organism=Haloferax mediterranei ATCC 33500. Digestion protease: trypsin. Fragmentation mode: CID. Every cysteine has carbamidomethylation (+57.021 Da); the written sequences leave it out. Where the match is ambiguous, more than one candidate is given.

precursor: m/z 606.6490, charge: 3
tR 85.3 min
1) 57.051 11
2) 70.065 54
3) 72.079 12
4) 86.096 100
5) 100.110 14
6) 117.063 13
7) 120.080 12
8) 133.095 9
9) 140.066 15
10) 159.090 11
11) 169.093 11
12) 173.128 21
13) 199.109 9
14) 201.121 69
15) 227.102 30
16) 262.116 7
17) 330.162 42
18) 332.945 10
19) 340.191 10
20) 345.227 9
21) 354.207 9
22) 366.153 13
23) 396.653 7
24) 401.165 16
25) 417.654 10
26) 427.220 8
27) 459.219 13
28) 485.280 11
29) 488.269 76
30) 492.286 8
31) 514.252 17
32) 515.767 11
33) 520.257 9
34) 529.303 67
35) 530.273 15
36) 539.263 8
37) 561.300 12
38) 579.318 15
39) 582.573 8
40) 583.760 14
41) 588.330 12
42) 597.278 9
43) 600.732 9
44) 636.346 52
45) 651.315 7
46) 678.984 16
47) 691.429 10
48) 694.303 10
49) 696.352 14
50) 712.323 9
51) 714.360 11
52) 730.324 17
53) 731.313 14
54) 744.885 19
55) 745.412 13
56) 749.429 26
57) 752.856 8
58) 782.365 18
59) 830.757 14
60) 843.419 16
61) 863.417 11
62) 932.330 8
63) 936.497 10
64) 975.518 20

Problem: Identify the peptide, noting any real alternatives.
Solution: SIEPSSEIPELGSFAVR
How sure: 99%

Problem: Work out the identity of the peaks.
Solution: y3 at 345.227, y4 at 492.286, y5 at 579.318, y6 at 636.346, y7 at 749.429, y9 at 975.518, y9^2+ at 488.269, y13^2+ at 696.352, y14^2+ at 744.885, b2 at 201.121, b3 at 330.162, b4 at 427.220, b5 at 514.252, b7 at 730.324, b8 at 843.419, b7-H2O at 712.323, a2 at 173.128, int. EP-CO at 199.109, int. EP at 227.102, int. EPSS at 401.165, Imm-P at 70.065, Imm-V at 72.079, Imm-L/I at 86.096, Imm-F at 120.080

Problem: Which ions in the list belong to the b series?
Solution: b2, b3, b4, b5, b7 and b8.

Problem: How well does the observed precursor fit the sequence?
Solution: m/z (calc) = 606.6475; error = +2.5 ppm.

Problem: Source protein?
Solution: Elongation factor 1-alpha (tef1A, I3R1H3), residues 388 to 404.